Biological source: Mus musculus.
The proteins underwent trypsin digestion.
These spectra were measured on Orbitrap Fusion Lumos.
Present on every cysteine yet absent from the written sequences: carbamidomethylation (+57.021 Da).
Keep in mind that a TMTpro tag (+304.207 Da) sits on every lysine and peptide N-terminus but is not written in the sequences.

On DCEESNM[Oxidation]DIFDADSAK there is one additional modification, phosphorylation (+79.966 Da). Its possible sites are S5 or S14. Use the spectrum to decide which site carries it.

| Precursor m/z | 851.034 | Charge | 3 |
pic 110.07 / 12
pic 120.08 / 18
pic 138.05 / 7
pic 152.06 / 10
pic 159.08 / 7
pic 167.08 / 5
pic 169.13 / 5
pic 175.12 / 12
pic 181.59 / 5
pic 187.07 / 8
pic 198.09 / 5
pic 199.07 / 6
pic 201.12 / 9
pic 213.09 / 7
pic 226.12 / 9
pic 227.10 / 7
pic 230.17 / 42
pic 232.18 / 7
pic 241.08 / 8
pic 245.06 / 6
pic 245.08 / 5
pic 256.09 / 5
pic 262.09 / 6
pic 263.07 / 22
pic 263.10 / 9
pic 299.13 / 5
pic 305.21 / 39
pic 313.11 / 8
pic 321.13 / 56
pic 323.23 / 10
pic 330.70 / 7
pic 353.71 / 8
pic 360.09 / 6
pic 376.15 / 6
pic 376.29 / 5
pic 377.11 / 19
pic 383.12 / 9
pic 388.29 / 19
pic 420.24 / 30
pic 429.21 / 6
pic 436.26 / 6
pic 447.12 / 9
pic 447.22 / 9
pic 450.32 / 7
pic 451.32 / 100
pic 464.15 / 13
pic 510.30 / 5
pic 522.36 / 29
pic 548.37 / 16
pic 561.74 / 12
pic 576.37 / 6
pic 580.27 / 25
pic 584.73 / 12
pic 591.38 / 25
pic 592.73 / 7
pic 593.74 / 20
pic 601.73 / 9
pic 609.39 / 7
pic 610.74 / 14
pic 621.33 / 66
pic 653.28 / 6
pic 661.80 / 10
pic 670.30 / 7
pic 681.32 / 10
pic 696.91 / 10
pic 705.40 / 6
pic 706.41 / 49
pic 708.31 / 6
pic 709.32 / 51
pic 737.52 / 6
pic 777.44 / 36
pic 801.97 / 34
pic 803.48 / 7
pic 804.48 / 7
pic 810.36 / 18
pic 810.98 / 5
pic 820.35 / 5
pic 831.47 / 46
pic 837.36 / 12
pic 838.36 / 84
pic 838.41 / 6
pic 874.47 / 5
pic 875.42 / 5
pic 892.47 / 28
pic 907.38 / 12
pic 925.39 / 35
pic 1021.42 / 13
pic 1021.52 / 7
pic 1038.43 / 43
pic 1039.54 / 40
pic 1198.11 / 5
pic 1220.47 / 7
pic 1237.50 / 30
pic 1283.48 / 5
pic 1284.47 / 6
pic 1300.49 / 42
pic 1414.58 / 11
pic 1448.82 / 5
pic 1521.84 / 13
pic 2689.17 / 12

There is a fit between y5+ at 875.42, b5+ at 925.39 and b9+ at 1414.58 and S14, and none between y5+ at 875.42, b5+ at 925.39 and b9+ at 1414.58 and S5. Answer: S14 (DCEESNM[Oxidation]DIFDADS[Phospho]AK).

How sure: 0.99
Marked peaks:
451.32	y1+
838.36	b4+
709.32	b3+
706.41	y4-H3PO4+
1039.54	y7-H3PO4+
305.21	whole tag
777.44	y5-H3PO4+
925.39	b5+
420.24	b1+
1237.50	b8-CH4SO+
522.36	y2+
892.47	y6-H3PO4+
591.38	y3-H3PO4+
580.27	b2+
377.11	int(NM[Oxidation]D)
810.36	a4+
120.08	immonium F
464.15	int(SNM[Oxidation]D)
1021.42	b6-H2O+
907.38	b5-H2O+
1414.58	b9+
681.32	a3+
353.71	y4-H3PO4++
1284.47	b8-NH3+
429.21	y5-H2O++
376.15	int(M[Oxidation]DI)
820.35	b4-H2O+
875.42	y5+
1283.48	b8-H2O+